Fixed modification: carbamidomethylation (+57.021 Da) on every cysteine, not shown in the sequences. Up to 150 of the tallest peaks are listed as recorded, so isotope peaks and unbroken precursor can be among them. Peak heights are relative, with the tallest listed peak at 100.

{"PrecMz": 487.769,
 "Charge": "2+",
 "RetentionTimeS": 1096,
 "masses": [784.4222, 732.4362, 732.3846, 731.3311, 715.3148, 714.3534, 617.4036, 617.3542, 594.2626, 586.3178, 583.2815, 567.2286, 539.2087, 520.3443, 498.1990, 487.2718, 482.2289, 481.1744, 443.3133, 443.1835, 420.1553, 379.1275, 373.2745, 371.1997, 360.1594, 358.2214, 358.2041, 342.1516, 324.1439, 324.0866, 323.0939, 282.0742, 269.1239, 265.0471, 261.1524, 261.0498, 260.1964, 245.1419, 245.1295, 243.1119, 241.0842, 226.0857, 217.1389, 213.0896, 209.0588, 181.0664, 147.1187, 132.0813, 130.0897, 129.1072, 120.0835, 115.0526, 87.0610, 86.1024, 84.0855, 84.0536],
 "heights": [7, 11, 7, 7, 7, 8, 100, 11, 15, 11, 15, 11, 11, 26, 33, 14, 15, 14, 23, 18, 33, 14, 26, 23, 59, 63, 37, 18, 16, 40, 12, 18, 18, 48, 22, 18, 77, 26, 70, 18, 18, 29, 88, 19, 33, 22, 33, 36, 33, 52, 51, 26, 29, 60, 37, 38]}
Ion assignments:
| m/z | ion |
|---|---|
| 260.1964 | y2 +LK |
| 373.2745 | y3 +I |
| 520.3443 | y4 +F |
| 617.4036 | y5 +P |
| 732.4362 | y6 +D |
| 243.1119 | b2 +NQ |
| 715.3148 | b6 |
| 130.0897 | y1-NH3 |
| 358.2041 | y6-NH3++ |
| 226.0857 | b2-NH3 |
| 360.1594 | int DPF |
| 120.0835 | Imm-F |
Ranked matches:
1) NQDPFILK, near certain
Modified residues: none
Elemental formula: C45H71N11O13
Calculated monoisotopic mass: 973.5233 Da
Bonds covered: 5 of 7
Protein match: tRNA uridine 5-carboxymethylaminomethyl modification enzyme MnmG (mnmG, A0ABD7CBE2)
Organism: Helicobacter pylori

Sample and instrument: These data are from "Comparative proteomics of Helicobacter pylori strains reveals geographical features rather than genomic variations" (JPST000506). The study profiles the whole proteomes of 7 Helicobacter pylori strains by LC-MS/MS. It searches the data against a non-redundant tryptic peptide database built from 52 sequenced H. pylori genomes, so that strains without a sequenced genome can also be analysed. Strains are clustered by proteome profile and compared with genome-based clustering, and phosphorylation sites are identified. Experimental condition: organism: Helicobacter pylori. Protein digestion was performed with trypsin.